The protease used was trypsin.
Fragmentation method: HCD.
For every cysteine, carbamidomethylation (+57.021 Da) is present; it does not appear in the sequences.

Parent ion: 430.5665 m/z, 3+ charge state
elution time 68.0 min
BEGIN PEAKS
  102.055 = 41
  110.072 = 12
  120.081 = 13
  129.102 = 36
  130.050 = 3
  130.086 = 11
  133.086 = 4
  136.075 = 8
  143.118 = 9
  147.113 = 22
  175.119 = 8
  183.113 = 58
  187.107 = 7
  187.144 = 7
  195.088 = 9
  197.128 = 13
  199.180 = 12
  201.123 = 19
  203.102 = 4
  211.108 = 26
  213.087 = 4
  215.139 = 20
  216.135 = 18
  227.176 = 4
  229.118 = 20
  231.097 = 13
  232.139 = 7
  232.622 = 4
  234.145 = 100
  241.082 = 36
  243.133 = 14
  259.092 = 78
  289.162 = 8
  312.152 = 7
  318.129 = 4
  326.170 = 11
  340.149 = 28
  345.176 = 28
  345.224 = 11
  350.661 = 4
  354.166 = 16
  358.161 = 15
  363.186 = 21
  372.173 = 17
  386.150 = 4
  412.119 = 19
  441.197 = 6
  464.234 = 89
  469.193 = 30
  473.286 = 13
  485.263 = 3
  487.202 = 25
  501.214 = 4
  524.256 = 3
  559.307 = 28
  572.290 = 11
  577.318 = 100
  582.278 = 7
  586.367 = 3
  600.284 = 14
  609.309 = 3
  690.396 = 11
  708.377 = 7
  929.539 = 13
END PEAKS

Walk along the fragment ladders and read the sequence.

Neutral mass 1288.678 Da (precursor m/z 430.5665, 3+).

y series | from C-terminus | start H2O + H+ (19.018):
y1 147.113: +128.095 = K
y2 234.145: +87.032 = S
y3 363.186: +129.041 = E
y4 464.234: +101.048 = T
y5 577.318: +113.084 = L/I
y6 690.396: +113.078 = L/I
How far from the last y ion to MH+? 599.29 = residues not identified by this step

Beginning at a proton (1.007), read the b ions from the N-terminus:
b2 229.118: +228.111 = a gap that could be D + L/I, or E + V, or M + P
b3 358.161: +129.043 = E
b4 487.202: +129.041 = E
b5 600.284: +113.082 = L/I

So far the sequence reads {228.111}EELLLTESK, with masses in place of the unread parts. Leu and Ile weigh the same, so both are written L.

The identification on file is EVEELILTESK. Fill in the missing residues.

Gap 228.111 -> EV (228.111)
The peptide's calculated mass is 1288.676 Da.

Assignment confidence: near certain
Annotation:
- 234.145: y2
- 577.318: y5
- 464.234: y4
- 259.092: internal EE
- 102.055: a1
- 129.102: y1-18
- 241.082: internal EE-18
- 469.193: b4-18
- 559.307: y5-18
- 340.149: b3-18
- 345.176: y3-18
- 211.108: b2-18
- 487.202: b4
- 147.113: y1
- 363.186: y3
- 215.139: internal LT
- 229.118: b2
- 201.123: a2
- 216.135: y2-18
- 372.173: internal EEL
- 354.166: internal EEL-18
- 358.161: b3
- 600.284: b5
- 243.133: internal EL
- 231.097: internal TE
- 197.128: internal LT-18
- 199.180: internal LI-28
- 130.086: y1-17
- 690.396: y6
- 572.290: a5
- 289.162: y5(2+)
- 187.144: internal LT-28
- 582.278: b5-18
- 318.129: internal TES
- 203.102: internal TE-28
- 227.176: internal LI
- 232.622: y4(2+)
- 213.087: internal TE-18
- 485.263: internal EELI